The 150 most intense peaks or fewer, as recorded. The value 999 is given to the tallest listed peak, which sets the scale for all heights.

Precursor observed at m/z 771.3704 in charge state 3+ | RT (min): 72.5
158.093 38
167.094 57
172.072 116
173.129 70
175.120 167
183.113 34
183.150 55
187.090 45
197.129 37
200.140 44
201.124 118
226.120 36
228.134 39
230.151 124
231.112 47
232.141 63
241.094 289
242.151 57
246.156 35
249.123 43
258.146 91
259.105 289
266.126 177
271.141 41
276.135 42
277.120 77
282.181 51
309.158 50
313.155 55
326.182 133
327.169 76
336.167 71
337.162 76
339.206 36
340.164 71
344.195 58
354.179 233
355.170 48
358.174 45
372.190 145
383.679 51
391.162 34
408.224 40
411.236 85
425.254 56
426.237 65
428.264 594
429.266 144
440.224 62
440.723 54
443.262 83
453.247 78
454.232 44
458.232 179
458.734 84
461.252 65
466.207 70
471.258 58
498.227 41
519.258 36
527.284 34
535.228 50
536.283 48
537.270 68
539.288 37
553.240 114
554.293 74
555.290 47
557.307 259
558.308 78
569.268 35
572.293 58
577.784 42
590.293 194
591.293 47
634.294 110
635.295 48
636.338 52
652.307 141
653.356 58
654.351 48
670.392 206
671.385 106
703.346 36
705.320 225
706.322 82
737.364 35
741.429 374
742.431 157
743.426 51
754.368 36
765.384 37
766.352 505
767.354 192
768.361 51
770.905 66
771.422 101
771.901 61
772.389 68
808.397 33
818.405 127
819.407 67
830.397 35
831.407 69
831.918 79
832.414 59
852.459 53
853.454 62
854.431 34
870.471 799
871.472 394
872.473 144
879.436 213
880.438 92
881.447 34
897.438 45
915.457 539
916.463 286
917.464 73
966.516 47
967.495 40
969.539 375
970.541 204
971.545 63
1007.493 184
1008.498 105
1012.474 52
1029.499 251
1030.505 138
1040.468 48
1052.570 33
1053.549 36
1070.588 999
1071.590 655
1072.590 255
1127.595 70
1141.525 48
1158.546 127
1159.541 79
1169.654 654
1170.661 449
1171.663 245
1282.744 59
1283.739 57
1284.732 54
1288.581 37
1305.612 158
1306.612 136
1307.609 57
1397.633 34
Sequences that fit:
#1 AH[+57.0215]AESVNLQFENPLDENTAR, probability 40%
#2 [+57.0215]-AHAESVNLQFENPLDENTAR, probability 35%
These differ only in where the modification sits.
Ion assignments (best match): 158.093 = y1-NH3, 175.120 = y1, 246.156 = y2, 266.126 = b2, 277.120 = b5²⁺, 337.162 = b3, 383.679 = b7²⁺, 391.162 = int FEN, 440.224 = b8²⁺, 440.723 = b8²⁺+i, 454.232 = int ENPL, 458.232 = y8²⁺, 458.734 = y8²⁺+i, 461.252 = y4, 466.207 = b4, 535.228 = b5-H2O, 553.240 = b5, 569.268 = b10-NH3²⁺, 577.784 = b10²⁺, 590.293 = y5, 591.293 = y5+i, 634.294 = b6-H2O, 635.295 = b6-H2O+i, 652.307 = b6, 705.320 = y6, 706.322 = y6+i, 766.352 = b7, 767.354 = b7+i, 768.361 = b7+2i, 818.405 = y7, 819.407 = y7+i, 879.436 = b8, 880.438 = b8+i, 881.447 = b8+2i, 897.438 = y8-H2O, 915.457 = y8, 916.463 = y8+i, 917.464 = y8+2i, 1007.493 = b9, 1008.498 = b9+i, 1012.474 = y9-NH3, 1029.499 = y9, 1030.505 = y9+i, 1141.525 = y10-NH3, 1158.546 = y10, 1159.541 = y10+i, 1288.581 = y11-NH3, 1305.612 = y11, 1306.612 = y11+i, 1307.609 = y11+2i

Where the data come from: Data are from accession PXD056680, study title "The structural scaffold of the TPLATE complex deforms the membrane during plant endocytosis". Source organism: Arabidopsis thaliana. Protease for the digest: trypsin.